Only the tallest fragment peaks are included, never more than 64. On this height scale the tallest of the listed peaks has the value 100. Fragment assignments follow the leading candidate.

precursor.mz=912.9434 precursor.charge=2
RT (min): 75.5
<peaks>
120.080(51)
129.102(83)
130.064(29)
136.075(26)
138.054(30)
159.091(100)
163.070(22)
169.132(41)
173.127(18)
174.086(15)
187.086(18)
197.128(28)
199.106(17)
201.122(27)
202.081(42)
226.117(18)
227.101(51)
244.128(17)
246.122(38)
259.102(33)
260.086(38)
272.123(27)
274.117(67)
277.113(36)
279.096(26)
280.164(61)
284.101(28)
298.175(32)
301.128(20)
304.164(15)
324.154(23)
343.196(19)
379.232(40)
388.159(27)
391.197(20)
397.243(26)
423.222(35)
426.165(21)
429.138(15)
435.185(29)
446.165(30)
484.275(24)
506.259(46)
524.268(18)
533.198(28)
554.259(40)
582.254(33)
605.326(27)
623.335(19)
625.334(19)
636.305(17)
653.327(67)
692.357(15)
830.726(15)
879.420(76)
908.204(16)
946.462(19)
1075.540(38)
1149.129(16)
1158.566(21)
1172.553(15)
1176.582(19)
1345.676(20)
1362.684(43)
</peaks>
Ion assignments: immonium W = 159.091, b7 = 879.420, b5 = 653.327, int. PVT-H2O = 280.164, immonium F = 120.080, b4 = 506.259, b12 = 1362.684, int. KDYF = 554.259, b9 = 1075.540, y3-NH3 = 260.086, y3 = 277.113, int. PEPV = 423.222, y3-H2O = 259.102, int. PVT = 298.175, y4-NH3 = 446.165, y5-NH3 = 533.198, int. SWN = 388.159, int. PVTV = 397.243, immonium Y = 136.075, int. PVTVS = 484.275, int. PEP = 324.154, y2 = 163.070, int. DYF = 426.165, b10 = 1176.582, int. PEPVTV = 623.335, y9 = 946.462, a5 = 625.334, b3 = 343.196, int. PEPVT = 524.268, b5-NH3 = 636.305, y11 = 1172.553
Rank 1: VKDYFPEPVTVSWNSG
Conf.: 99%
Modified residues: none; Theoretical neutral mass: 1823.8730 Da; Error: -0.4 ppm; Share of listed intensity explained: 54%; Bond coverage: 9 of 15; Measured neutral mass: 1823.872 Da

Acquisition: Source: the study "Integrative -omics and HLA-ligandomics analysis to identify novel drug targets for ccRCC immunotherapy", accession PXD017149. Sample from Homo sapiens. Sample conditions: material: tumor tissue; clinical group: clear cell renal cell carcinoma; extract: HLA class II peptides (Tü39 and L243 immunoprecipitation). Data were acquired on peptides that had not been treated with a protease. Instrument: LTQ Orbitrap, HCD.